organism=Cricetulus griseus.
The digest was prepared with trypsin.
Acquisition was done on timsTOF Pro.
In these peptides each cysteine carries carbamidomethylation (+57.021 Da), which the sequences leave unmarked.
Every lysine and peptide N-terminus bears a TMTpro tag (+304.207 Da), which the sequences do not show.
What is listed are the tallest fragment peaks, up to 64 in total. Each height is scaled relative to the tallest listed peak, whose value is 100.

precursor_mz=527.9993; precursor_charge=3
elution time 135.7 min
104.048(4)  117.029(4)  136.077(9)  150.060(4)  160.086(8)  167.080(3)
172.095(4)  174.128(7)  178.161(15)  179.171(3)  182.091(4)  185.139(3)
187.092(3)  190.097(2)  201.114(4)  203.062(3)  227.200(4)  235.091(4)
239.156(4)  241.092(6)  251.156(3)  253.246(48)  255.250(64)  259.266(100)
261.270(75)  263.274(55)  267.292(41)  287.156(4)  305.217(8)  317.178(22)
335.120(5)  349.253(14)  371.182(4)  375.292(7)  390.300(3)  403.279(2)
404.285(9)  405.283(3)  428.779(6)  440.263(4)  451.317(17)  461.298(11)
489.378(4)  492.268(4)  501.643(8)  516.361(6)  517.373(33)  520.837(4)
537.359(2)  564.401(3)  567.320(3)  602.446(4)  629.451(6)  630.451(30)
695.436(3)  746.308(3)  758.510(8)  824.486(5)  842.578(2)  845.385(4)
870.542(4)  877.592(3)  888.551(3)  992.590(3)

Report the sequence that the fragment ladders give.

The neutral mass calculated from the precursor m/z 527.9993 and charge 3+ is 1580.976 Da.

y ladder as read from the C-terminus, with water plus a proton (19.018) as the base:
y1 451.317: +432.299 = K(+304.21)
y2 564.401: +113.084 = L/I
y3 695.436: +131.035 = M
y4 824.486: +129.050 = E
MH+ exceeds the last y ion by 757.50, corresponding to an unread stretch

Stepping through the b ions from the N-terminus, beginning from a proton (1.007):
b1 404.285: +403.278 = V with the terminal +304.21
b2 517.373: +113.088 = L/I
b3 630.451: +113.078 = L/I
b4 758.510: +128.059 = Q

For the matched peptide, VIIQEMLK, the calculated mass is 1580.982 Da. The masses do not tell L from I, so that choice is not read from the ladders.

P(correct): 0.99
Labelled peaks:
451.32  y1
564.40  y2
695.44  y3
824.49  y4
404.29  b1
517.37  b2
630.45  b3
758.51  b4
870.54  b5-NH3
489.38  a2
602.45  a3
305.22  tag ion